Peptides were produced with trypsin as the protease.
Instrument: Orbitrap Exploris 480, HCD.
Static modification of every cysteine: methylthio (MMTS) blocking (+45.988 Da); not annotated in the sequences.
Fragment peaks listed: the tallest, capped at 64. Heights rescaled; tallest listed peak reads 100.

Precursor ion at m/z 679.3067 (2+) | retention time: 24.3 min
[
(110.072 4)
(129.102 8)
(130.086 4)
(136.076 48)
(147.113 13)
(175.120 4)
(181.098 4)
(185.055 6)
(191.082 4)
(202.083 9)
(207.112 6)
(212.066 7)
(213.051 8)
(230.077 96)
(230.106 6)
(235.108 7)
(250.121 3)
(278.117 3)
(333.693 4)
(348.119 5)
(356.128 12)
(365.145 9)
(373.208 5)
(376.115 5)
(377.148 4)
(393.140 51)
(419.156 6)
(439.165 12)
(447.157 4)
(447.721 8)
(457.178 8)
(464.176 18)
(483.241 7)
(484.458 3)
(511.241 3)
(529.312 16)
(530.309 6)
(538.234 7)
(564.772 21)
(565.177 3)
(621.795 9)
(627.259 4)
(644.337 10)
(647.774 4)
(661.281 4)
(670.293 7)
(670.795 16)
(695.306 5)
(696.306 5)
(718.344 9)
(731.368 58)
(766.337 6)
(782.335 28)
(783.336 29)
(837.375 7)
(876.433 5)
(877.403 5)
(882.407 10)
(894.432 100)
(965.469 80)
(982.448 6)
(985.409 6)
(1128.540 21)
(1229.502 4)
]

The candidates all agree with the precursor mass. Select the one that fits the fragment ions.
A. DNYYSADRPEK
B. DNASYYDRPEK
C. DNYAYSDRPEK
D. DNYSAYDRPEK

Option: C; peptide: DNYAYSDRPEK. Matched b and y ion counts: 12 for A, 9 for B, 16 for C and 12 for D.

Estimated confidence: 99%
Ion assignments: 129.102 = y1-H2O, 130.086 = y1-NH3, 136.076 = imm Y, 147.113 = y1, 202.083 = a2, 207.112 = int. YA-CO, 212.066 = b2-H2O, 213.051 = b2-NH3, 230.077 = b2, 235.108 = int. YA, 365.145 = a3, 373.208 = y3, 376.115 = b3-NH3, 393.140 = b3, 447.157 = b4-NH3, 447.721 = y7++, 464.176 = b4, 483.241 = y8++, 529.312 = y4, 564.772 = y9++, 621.795 = y10++, 644.337 = y5, 670.293 = parent-H2O++, 670.795 = parent-NH3++, 731.368 = y6, 876.433 = y7-H2O, 877.403 = y7-NH3, 894.432 = y7, 965.469 = y8, 985.409 = b8, 1128.540 = y9